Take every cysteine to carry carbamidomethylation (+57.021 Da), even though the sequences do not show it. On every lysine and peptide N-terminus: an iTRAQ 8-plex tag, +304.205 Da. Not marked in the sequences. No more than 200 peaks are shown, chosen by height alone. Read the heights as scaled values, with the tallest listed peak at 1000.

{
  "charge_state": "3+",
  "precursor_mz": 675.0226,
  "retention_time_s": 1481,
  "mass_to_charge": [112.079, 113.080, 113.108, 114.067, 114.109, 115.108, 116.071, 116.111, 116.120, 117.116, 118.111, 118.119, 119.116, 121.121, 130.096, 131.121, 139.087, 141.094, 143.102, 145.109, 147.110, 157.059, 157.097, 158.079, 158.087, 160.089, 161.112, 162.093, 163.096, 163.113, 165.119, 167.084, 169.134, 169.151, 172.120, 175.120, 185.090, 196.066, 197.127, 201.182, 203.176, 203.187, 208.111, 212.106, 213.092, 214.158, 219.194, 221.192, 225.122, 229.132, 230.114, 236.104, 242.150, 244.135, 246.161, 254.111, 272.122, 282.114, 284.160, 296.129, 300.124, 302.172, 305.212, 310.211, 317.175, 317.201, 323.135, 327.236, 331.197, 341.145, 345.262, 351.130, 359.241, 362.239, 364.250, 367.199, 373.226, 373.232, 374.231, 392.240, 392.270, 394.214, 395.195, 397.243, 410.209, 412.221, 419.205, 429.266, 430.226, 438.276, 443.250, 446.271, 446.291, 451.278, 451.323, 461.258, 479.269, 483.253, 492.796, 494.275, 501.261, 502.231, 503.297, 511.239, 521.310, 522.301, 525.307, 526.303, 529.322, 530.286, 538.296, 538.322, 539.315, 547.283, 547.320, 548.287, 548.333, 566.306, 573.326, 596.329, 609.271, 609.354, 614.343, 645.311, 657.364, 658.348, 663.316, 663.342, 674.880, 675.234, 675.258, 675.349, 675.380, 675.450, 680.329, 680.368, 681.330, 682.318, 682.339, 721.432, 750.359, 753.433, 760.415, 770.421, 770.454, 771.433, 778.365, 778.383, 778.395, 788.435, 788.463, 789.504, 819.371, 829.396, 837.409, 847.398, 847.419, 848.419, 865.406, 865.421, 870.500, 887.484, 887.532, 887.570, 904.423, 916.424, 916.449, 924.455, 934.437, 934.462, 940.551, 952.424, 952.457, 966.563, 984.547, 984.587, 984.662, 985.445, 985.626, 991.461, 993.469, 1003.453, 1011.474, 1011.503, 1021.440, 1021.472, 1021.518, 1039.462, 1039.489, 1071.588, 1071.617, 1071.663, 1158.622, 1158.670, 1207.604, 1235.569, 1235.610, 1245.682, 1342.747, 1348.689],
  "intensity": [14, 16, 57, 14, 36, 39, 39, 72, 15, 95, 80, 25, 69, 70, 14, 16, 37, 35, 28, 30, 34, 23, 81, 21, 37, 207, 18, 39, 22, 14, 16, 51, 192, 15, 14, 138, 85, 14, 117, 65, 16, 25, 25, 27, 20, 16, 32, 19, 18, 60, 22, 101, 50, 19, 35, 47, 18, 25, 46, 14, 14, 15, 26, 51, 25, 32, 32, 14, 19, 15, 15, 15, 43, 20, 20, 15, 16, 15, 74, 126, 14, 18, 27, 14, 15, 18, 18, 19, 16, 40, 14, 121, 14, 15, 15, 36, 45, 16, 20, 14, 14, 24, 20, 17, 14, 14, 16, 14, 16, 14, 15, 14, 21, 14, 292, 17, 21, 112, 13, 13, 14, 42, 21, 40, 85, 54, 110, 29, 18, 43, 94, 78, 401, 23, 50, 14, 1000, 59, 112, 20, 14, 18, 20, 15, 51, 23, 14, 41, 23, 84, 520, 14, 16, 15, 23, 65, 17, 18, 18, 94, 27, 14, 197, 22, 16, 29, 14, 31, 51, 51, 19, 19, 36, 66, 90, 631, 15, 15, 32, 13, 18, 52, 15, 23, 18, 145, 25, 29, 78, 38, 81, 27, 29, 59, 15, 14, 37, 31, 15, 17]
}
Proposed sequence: SSSDPSSSPVLQTSLAR
Confidence: high, 99%
Modifications: only the fixed ones; Error: -3.8 ppm; Share of listed intensity explained: 61%; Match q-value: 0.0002; Residues whose order the peaks leave open: none
Ion assignments: y1 at 175.120, y2 at 246.161, y3 at 359.241, y4 at 446.271, y5 at 547.320, y7 at 788.463, y8 at 887.532, y9 at 984.587, y9++ at 492.796, y10 at 1071.617, y11 at 1158.670, y12 at 1245.682, y13 at 1342.747, b1 at 392.240, b2 at 479.269, b3 at 566.306, b4 at 681.330, b5 at 778.383, b6 at 865.421, b7 at 952.457, b8 at 1039.489, b10 at 1235.610, b11 at 1348.689, y2-NH3 at 229.132, y5-NH3 at 530.286, y6-H2O at 657.364, y6-NH3 at 658.348, y7-H2O at 770.454, y7-NH3 at 771.433, y8-NH3 at 870.500, y9-H2O at 966.563, y12-H2O++ at 614.343, b2-H2O at 461.258, b4-H2O at 663.316, b6-H2O at 847.398, b7-H2O at 934.437, b8-H2O at 1021.472, a1 at 364.250, a2 at 451.278, a3 at 538.322, a7 at 924.455, a10 at 1207.604, int(PS-CO) at 157.097, int(PV-CO) at 169.134, int(PS) at 185.090, int(PV) at 197.127, int(QT) at 230.114, int(LQ) at 242.150, int(PSS-H2O) at 254.111, int(PSS) at 272.122, int(SPV) at 284.160, int(TSL) at 302.172, int(PVL) at 310.211, int(SPVL) at 397.243, intact tag at 305.212, tag reporter at 113.108, tag reporter at 114.109, tag reporter at 115.108, tag reporter at 116.111, tag reporter at 116.120, tag reporter at 117.116, tag reporter at 118.111, tag reporter at 118.119, tag reporter at 119.116, tag reporter at 121.121, b4 isotope at 682.339

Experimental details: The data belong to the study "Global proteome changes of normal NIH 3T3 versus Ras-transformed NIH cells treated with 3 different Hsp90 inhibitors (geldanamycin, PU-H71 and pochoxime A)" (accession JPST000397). Organism of origin: Mus musculus. Conditions of this sample: material: cultured fibroblast cells; time: 24 h treatment; medium: DMEM with 10% fetal bovine serum; mixed in run: normal NIH-3T3 and Ras-transformed NIH-3T3 cells treated with vehicle (DMSO), geldanamycin, PU-H71 or pochoxime A. Protease used: trypsin. The measurements were made on TripleTOF 5600.